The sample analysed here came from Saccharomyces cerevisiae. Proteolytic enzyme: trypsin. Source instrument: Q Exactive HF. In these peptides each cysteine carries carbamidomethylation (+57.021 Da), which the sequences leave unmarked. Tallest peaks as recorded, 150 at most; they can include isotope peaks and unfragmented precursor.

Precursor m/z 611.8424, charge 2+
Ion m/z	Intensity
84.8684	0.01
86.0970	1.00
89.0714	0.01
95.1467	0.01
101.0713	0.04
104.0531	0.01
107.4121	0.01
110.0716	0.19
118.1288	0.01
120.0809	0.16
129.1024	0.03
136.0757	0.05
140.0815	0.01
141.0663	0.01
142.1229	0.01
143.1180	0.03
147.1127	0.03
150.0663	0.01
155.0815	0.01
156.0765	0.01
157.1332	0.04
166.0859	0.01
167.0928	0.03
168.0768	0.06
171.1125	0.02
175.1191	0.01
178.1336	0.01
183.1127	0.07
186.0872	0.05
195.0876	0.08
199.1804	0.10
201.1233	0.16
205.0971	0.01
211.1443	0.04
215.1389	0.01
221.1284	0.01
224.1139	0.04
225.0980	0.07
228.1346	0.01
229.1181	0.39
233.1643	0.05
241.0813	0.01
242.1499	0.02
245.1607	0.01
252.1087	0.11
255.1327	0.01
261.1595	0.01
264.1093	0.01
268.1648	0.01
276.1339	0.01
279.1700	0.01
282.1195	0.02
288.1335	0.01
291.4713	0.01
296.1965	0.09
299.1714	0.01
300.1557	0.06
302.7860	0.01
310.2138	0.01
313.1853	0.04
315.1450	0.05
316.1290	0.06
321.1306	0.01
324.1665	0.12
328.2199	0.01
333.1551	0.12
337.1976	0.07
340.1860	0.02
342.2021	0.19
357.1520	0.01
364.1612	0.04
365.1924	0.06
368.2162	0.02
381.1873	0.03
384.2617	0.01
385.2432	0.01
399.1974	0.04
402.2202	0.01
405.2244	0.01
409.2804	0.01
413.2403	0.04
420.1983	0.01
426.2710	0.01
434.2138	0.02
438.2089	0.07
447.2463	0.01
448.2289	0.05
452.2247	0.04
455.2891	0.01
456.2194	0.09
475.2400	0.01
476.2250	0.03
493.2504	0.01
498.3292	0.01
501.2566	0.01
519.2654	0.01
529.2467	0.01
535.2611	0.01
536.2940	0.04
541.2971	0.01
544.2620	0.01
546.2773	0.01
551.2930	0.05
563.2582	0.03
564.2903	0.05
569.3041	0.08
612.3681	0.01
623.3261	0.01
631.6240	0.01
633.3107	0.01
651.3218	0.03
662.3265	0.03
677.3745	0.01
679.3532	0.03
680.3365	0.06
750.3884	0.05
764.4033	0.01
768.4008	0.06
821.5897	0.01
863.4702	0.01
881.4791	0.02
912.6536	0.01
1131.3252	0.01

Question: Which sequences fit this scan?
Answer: {"LDLLAQLGGHSV": "confident"}

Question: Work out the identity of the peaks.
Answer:
399.1974,y4
456.2194,y5
569.3041,y6
768.4008,y8
881.4791,y9
229.1181,b2
342.2021,b3
455.2891,b4
324.1665,y3-H2O
381.1873,y4-H2O
438.2089,y5-H2O
551.2930,y6-H2O
679.3532,y7-H2O
680.3365,y7-NH3
750.3884,y8-H2O
863.4702,y9-H2O
201.1233,a2
143.1180,internal LG-CO
167.0928,internal GH-CO
171.1125,internal LG
195.0876,internal GH
225.0980,internal HS
228.1346,internal LGG
242.1499,internal QL
252.1087,internal GGH
264.1093,internal GHS-H2O
282.1195,internal GHS
299.1714,internal QLG
313.1853,internal LAQ
365.1924,internal LGGH
413.2403,internal DLLA
426.2710,internal LLAQ
86.0970,immonium L/I
101.0713,immonium Q
110.0716,immonium H

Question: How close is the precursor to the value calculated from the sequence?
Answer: Calc. m/z 611.8431, error -1.2 ppm.